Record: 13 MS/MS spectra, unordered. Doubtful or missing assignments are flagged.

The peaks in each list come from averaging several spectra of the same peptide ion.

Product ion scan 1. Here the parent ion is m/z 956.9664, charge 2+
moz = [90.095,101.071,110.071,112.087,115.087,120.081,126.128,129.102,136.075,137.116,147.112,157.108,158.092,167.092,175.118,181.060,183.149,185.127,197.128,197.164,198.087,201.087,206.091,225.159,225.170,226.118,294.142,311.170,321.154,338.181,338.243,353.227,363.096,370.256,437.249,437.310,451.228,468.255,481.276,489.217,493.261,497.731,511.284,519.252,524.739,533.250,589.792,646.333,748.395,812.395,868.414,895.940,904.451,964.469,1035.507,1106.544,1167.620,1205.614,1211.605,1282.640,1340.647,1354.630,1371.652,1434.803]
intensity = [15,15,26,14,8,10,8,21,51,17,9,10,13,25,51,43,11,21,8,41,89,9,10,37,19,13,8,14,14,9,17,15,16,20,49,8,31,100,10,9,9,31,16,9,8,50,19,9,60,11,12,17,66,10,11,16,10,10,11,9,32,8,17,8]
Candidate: RIM[+57.0215]DELSVISC[+57.0215]DVYR 80%; RIMD[+57.0215]ELSVISC[+57.0215]DVYR 5%
Taxon: Escherichia coli
Peaks accounted for under the best match:
175.118	y1
338.181	y2
437.249	y3
1211.605	y10
1340.647	y11
157.108	y1-H2O
158.092	y1-NH3
321.154	y2-NH3
497.731	y8-NH3^2+
112.087	Imm-R-NH3
136.075	Imm-Y

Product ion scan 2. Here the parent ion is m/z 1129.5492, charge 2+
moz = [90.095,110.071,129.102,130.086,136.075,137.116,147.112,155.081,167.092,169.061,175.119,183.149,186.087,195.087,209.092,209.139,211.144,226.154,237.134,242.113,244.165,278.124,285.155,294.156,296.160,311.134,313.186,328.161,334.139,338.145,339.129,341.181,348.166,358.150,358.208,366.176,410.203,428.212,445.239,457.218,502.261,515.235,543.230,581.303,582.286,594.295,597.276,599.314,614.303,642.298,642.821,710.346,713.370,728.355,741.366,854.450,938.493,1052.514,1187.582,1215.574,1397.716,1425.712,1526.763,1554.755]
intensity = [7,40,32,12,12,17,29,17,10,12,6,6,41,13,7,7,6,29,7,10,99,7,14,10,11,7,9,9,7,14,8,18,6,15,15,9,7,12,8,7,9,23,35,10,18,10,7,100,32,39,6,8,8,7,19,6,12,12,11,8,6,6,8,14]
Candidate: GQYGHVVIDM[+57.0215]YPLEPGSNPK 98%
Share of listed intensity explained: 77% | Bonds covered: 13 of 19 | Taxon: Escherichia coli | Order not shown by the fragments: G1-Q2, Y3-H5, D9-Y11, P12-L13
Peaks accounted for:
147.112	y1
244.165	y2
358.208	y3
445.239	y4
502.261	y5
599.314	y6
728.355	y7
938.493	y9
186.087	b2
543.230	b5
642.298	b6
741.366	b7
854.450	b8
129.102	y1-H2O
130.086	y1-NH3
226.154	y2-H2O
341.181	y3-NH3
428.212	y4-NH3
581.303	y6-H2O
582.286	y6-NH3
710.346	y7-H2O
169.061	b2-NH3
515.235	a5
614.303	a6
713.370	a7
155.081	int(PG)
167.092	int(GH-CO)
183.149	int(PL-CO)
195.087	int(GH)
209.139	int(HV-CO)
211.144	int(PL)
237.134	int(HV)
242.113	int(PGS)
294.156	int(GHV)
358.150	int(YGH)
457.218	int(YGHV)
110.071	Imm-H
136.075	Imm-Y

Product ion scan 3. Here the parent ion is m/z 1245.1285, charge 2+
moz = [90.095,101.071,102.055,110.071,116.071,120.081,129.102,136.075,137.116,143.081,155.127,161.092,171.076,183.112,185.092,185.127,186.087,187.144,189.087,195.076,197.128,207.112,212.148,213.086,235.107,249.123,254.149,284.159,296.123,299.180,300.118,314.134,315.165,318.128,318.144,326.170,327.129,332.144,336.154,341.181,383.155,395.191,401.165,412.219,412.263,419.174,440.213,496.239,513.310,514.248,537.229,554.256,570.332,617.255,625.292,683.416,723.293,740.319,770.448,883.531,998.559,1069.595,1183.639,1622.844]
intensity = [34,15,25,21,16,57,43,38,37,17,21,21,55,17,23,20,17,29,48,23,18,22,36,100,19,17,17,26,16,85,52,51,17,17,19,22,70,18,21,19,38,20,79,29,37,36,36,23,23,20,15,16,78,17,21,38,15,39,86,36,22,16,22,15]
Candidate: STETLSFTPDNINADISLGTLSGK[+8.0142] 85%; STETISFTPDNINADISLGTLSGK[+8.0142] 15%
Share of listed intensity explained: 71% | Bonds covered: 16 of 23 | Order not shown by the fragments: S1-T2, L5-T8, P9-I12
Peaks accounted for under the best match:
155.127	y1
212.148	y2
299.180	y3
412.263	y4
513.310	y5
570.332	y6
683.416	y7
770.448	y8
883.531	y9
998.559	y10
1069.595	y11
1183.639	y12
1622.844	y16
189.087	b2
318.128	b3
419.174	b4
137.116	y1-H2O
171.076	b2-H2O
300.118	b3-H2O
401.165	b4-H2O
514.248	b5-H2O
161.092	a2
185.092	int(PD-CO)
186.087	int(NA)
207.112	int(SF-CO)
213.086	int(PD)
235.107	int(SF)
249.123	int(FT)
296.123	int(TPD-H2O)
314.134	int(TPD)
318.144	int(SFT-H2O)
327.129	int(PDN)
332.144	int(TET)
336.154	int(SFT)
440.213	int(PDNI)
554.256	int(PDNIN)
625.292	int(PDNINA)
102.055	Imm-E
120.081	Imm-F

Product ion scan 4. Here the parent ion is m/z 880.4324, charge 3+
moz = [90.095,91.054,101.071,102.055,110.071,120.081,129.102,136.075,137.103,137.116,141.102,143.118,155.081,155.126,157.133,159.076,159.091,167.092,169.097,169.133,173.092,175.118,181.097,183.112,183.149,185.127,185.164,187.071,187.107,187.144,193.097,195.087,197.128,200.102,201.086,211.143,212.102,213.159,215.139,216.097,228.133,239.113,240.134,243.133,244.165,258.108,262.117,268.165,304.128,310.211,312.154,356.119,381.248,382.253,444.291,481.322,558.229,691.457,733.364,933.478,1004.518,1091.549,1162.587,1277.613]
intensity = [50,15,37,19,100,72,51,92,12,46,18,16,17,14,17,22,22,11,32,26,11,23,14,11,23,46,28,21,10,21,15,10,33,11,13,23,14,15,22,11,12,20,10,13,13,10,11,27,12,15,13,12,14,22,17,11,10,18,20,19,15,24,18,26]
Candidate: DAAYHFQGDADNDQLSVTPLVGLGK[+8.0142] 90%
Share of listed intensity explained: 35% | Bonds covered: 7 of 24 | Taxon: Escherichia coli | Order not shown by the fragments: D1-A2, Y4-H5, F6-T18, P19-L20, G22-G24
Peaks accounted for:
155.126	y1
382.253	y4
481.322	y5
691.457	y7
187.071	b2
258.108	b3
558.229	b5
137.116	y1-H2O
159.076	a2
228.133	int(GLG)
310.211	int(PLV)
101.071	Imm-Q
110.071	Imm-H
120.081	Imm-F
136.075	Imm-Y

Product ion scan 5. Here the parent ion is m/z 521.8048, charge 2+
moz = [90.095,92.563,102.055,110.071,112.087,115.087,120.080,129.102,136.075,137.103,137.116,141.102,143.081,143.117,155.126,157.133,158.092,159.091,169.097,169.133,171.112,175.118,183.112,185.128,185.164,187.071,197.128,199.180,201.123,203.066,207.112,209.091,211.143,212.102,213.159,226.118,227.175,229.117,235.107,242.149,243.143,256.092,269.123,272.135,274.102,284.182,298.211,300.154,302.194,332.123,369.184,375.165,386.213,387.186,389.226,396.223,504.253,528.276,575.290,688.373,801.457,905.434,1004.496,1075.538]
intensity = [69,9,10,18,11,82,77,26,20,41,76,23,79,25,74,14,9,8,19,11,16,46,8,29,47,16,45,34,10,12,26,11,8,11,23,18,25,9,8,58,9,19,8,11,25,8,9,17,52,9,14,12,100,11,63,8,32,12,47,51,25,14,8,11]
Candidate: AAVLLADSFK[+8.0142] 99%
Share of listed intensity explained: 46% | Bonds covered: 8 of 9 | Taxon: Escherichia coli | Order not shown by the fragments: none
Peaks accounted for:
155.126	y1
302.194	y2
389.226	y3
504.253	y4
575.290	y5
688.373	y6
801.457	y7
143.081	b2
242.149	b3
137.116	y1-H2O
284.182	y2-H2O
115.087	a2
256.092	int(ADS-H2O)
274.102	int(ADS)
298.211	int(LLA)
300.154	int(LAD)
387.186	int(LADS)
120.080	Imm-F

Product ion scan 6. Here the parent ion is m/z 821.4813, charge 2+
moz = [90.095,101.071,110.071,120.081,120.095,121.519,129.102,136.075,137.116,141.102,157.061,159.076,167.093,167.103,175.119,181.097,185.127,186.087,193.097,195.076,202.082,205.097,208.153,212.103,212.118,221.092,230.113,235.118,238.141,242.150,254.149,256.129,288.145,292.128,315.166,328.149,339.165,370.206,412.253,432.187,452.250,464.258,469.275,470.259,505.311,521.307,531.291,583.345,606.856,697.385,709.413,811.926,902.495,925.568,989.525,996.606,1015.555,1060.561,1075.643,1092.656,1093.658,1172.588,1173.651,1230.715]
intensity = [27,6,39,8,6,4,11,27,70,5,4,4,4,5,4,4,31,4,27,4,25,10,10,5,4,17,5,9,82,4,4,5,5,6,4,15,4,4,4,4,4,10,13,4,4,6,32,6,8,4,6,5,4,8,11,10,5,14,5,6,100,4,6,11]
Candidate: FGAK[+8.0142]HPASTLLVAGVR[+10.0083] 90%
Share of listed intensity explained: 34% | Bonds covered: 6 of 15 | Taxon: Escherichia coli | Order not shown by the fragments: F1-G2, A3-H5, S8-V12, A13-V15
Peaks accounted for:
185.127	y1
925.568	y9
996.606	y10
1093.658	y11
205.097	b2
1230.715	b12
1075.643	y11-H2O
531.291	b5-H2O
606.856	b12-H2O^2+
256.129	int(PAS)
470.259	int(PASTL)
583.345	int(PASTLL)
110.071	Imm-H
120.081	Imm-F

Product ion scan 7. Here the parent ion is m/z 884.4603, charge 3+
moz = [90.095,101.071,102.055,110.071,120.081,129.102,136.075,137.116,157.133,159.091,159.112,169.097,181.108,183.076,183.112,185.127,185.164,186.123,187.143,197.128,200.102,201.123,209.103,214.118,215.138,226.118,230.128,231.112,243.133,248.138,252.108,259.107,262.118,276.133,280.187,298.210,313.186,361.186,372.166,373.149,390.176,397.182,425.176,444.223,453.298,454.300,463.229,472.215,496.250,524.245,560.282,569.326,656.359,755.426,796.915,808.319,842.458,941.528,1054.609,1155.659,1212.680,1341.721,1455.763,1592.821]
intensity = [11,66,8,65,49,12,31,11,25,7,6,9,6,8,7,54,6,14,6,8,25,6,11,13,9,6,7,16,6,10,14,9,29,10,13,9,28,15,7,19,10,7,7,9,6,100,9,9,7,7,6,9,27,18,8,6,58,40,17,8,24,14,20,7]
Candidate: IAQFNVVSEAHNEGTIVSVSDGVIR[+10.0083] 99%
Share of listed intensity explained: 76% | Bonds covered: 15 of 24 | Taxon: Escherichia coli | Order not shown by the fragments: I1-A2, F4-A10, G22-V23, I24-R25
Peaks accounted for:
298.210	y2
454.300	y4
569.326	y5
656.359	y6
755.426	y7
842.458	y8
941.528	y9
1054.609	y10
1155.659	y11
1212.680	y12
1341.721	y13
1455.763	y14
1592.821	y15
796.915	y15^2+
185.127	b2
313.186	b3
157.133	a2
181.108	int(AH-CO)
186.123	int(NV-CO)
187.143	int(TI-CO)
197.128	int(TI-H2O)
200.102	int(AQ)
209.103	int(AH)
214.118	int(NV)
215.138	int(TI)
248.138	int(QF-CO)
252.108	int(HN)
262.118	int(FN)
276.133	int(QF)
361.186	int(FNV)
390.176	int(QFN)
425.176	int(SEAH)
101.071	Imm-Q
102.055	Imm-E
110.071	Imm-H
120.081	Imm-F

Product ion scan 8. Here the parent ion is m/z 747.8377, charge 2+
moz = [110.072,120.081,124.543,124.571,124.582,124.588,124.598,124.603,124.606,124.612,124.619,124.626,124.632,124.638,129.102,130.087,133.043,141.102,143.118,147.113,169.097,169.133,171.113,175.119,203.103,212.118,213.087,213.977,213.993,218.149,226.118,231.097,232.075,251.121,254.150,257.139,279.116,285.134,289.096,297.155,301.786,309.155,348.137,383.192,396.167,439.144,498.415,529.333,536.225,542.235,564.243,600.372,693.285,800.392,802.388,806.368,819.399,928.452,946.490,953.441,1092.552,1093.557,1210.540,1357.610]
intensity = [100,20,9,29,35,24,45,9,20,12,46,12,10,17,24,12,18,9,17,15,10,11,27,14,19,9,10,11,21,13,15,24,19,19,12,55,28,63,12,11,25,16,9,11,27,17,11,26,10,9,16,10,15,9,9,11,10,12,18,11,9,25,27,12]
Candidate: HFEQFIES[+42.0106]GC[+57.0215]AK 99%
Share of listed intensity explained: 38% | Bonds covered: 8 of 11 | Taxon: Escherichia coli | Order not shown by the fragments: E3-Q4, S8-C10
Peaks accounted for:
147.113	y1
218.149	y2
564.243	y5
693.285	y6
806.368	y7
953.441	y8
1210.540	y10
1357.610	y11
285.134	b2
542.235	b4
802.388	b6
129.102	y1-H2O
130.087	y1-NH3
396.167	b3-H2O
257.139	a2
289.096	int(GC[+57.0215]A)
110.072	Imm-H
120.081	Imm-F
133.043	Imm-C(cam)

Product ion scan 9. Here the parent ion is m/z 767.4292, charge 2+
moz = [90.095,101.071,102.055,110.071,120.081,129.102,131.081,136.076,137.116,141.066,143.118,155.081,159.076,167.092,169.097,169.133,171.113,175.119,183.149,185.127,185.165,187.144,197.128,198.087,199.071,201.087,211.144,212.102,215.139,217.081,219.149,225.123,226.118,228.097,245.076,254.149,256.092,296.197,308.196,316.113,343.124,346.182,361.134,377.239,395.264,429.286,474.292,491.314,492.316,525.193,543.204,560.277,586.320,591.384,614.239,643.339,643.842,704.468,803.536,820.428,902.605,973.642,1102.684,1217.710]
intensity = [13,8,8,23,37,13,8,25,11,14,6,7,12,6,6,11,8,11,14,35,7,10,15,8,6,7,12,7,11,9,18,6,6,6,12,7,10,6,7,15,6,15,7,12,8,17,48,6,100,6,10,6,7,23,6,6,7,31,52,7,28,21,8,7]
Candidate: ASGTDEAVVLVPPIR[+10.0083] 99%
Share of listed intensity explained: 56% | Bonds covered: 11 of 14 | Taxon: Escherichia coli | Order not shown by the fragments: A1-S2, G3-T4, P13-I14
Peaks accounted for:
185.127	y1
395.264	y3
492.316	y4
591.384	y5
704.468	y6
803.536	y7
902.605	y8
973.642	y9
1102.684	y10
1217.710	y11
159.076	b2
141.066	b2-H2O
198.087	b3-H2O
543.204	b6-H2O
614.239	b7-H2O
131.081	a2
143.118	int(AV-CO)
169.133	int(VP-CO)
171.113	int(AV)
183.149	int(PI-CO)
197.128	int(VP)
199.071	int(TD-H2O)
201.087	int(EA)
211.144	int(PI)
217.081	int(TD)
245.076	int(DE)
308.196	int(PPI)
316.113	int(DEA)
361.134	int(SGTD)
102.055	Imm-E

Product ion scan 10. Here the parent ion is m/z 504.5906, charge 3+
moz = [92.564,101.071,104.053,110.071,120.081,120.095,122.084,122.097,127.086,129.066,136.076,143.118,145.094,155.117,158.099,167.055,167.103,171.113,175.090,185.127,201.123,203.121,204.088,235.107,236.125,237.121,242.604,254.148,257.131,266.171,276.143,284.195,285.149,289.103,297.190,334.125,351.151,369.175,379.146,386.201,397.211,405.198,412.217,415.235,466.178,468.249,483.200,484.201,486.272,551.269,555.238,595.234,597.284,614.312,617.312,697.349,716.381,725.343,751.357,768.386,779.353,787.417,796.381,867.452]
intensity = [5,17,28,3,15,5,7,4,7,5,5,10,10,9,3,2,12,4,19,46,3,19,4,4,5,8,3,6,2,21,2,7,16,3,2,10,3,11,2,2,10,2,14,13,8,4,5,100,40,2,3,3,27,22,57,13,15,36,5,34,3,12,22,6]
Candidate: SR[+10.0083]DDLQAVMAMVR[+10.0083] 99%
Share of listed intensity explained: 65% | Bonds covered: 11 of 12 | Taxon: Escherichia coli | Order not shown by the fragments: S1-R2
Peaks accounted for:
185.127	y1
284.195	y2
415.235	y3
486.272	y4
617.312	y5
716.381	y6
787.417	y7
254.148	b2
369.175	b3
484.201	b4
242.604	b4^2+
597.284	b5
725.343	b6
796.381	b7
237.121	b2-NH3
779.353	b7-NH3
697.349	a6
768.386	a7
143.118	int(AV-CO)
171.113	int(AV)
334.125	int(MAM)
101.071	Imm-Q
104.053	Imm-M

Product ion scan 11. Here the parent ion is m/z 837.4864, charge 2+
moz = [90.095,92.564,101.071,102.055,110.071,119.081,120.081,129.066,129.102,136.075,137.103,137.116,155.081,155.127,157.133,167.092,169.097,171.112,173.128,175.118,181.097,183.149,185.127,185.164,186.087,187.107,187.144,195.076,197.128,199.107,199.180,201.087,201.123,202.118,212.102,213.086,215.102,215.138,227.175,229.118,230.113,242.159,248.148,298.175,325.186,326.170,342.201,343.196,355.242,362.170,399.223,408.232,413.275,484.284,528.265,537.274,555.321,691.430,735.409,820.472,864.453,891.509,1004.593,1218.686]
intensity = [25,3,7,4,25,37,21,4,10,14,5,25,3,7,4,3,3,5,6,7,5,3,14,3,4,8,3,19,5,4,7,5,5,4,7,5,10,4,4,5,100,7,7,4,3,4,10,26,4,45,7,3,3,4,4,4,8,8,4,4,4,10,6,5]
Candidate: TQLIDVIAEK[+8.0142]AELSK[+8.0142] 99%
Share of listed intensity explained: 43% | Bonds covered: 12 of 14 | Taxon: Escherichia coli | Order not shown by the fragments: T1-Q2, D5-V6
Peaks accounted for:
155.127	y1
242.159	y2
355.242	y3
484.284	y4
555.321	y5
691.430	y6
820.472	y7
891.509	y8
1004.593	y9
1218.686	y11
230.113	b2
343.196	b3
137.116	y1-H2O
212.102	b2-H2O
213.086	b2-NH3
325.186	b3-H2O
326.170	b3-NH3
202.118	a2
342.201	int(LID)
399.223	int(DVIA)
408.232	int(AEK[+8.0142]A)
101.071	Imm-Q
102.055	Imm-E

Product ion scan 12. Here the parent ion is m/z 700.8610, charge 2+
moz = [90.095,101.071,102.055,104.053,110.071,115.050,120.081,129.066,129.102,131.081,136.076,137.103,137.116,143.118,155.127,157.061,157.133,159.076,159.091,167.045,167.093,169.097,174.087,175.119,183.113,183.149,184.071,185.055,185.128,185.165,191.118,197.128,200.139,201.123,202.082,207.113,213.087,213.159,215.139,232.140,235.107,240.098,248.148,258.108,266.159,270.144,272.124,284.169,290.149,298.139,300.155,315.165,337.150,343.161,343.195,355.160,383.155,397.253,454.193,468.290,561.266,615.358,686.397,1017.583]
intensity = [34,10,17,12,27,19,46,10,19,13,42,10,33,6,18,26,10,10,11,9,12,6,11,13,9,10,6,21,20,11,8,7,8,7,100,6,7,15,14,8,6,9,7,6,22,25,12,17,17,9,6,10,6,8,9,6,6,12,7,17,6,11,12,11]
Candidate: SNLEDGVAFAIEK[+8.0142] 99%
Share of listed intensity explained: 42% | Bonds covered: 8 of 12 | Taxon: Escherichia coli | Order not shown by the fragments: S1-N2, E4-V7
Peaks accounted for:
155.127	y1
284.169	y2
397.253	y3
468.290	y4
615.358	y5
686.397	y6
202.082	b2
315.165	b3
137.116	y1-H2O
266.159	y2-H2O
184.071	b2-H2O
185.055	b2-NH3
298.139	b3-NH3
174.087	a2
272.124	int(DGV)
290.149	int(AFA)
343.161	int(DGVA)
102.055	Imm-E
120.081	Imm-F

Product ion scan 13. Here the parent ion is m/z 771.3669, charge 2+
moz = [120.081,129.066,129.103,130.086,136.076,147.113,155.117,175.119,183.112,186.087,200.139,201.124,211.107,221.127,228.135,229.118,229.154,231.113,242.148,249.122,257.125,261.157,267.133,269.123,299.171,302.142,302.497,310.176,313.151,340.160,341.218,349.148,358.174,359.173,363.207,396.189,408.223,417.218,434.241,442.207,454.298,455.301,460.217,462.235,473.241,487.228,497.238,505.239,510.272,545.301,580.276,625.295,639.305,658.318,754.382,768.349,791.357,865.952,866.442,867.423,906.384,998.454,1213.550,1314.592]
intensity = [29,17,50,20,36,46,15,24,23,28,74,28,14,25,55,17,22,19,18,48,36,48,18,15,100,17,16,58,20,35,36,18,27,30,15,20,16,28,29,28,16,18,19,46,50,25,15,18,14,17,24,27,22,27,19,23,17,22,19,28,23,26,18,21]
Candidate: NLTSQMVEY[+44.9851]GQVK 99%
Share of listed intensity explained: 27% | Bonds covered: 7 of 12 | Taxon: Escherichia coli | Order not shown by the fragments: N1-L2, S4-Q5, Y9-V12
Peaks accounted for:
147.113	y1
639.305	y5
768.349	y6
867.423	y7
998.454	y8
1213.550	y10
1314.592	y11
228.135	b2
129.103	y1-H2O
130.086	y1-NH3
229.154	y2-NH3
211.107	b2-NH3
200.139	a2
359.173	int(QMV)
136.076	Imm-Y

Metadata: This one is from Escherichia coli. Tandem mass spectra were obtained by HCD.